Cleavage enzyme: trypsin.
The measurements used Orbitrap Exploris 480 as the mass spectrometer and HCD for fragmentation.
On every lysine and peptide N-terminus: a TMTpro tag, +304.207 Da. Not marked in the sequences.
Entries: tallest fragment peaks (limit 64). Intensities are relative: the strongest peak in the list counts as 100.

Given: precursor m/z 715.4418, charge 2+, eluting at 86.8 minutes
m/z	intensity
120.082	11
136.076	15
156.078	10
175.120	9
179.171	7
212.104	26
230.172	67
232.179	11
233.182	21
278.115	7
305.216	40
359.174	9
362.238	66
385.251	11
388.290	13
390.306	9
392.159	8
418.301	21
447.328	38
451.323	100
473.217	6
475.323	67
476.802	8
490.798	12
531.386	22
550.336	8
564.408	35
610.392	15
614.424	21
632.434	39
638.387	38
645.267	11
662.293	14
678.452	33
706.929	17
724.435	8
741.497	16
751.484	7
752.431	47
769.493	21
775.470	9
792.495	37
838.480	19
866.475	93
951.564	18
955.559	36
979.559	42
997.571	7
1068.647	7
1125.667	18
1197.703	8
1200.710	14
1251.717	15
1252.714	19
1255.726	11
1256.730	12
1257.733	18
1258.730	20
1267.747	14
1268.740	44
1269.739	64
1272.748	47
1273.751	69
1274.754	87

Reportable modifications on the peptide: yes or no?
No, none to report.

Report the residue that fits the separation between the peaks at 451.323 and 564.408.
The separation is 113.085, consistent with leucine or isoleucine (L/I) at residue mass 113.084.

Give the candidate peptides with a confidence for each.
GIYNNIK, probability 99%

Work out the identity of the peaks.
y1: 451.323
y2: 564.408
y3: 678.452
y4: 792.495
y5: 955.559
y6: 1068.647
b1: 362.238
b2: 475.323
b3: 638.387
b4: 752.431
b5: 866.475
b6: 979.559
y4-NH3: 775.470
a2: 447.328
a3: 610.392
a4: 724.435
a5: 838.480
a6: 951.564
p-NH3++: 706.929
internal YN: 278.115
internal YNN: 392.159
immonium Y: 136.076
tag ion: 305.216

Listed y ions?
y1, y2, y3, y4, y5 and y6.

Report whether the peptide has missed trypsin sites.
The peptide contains none.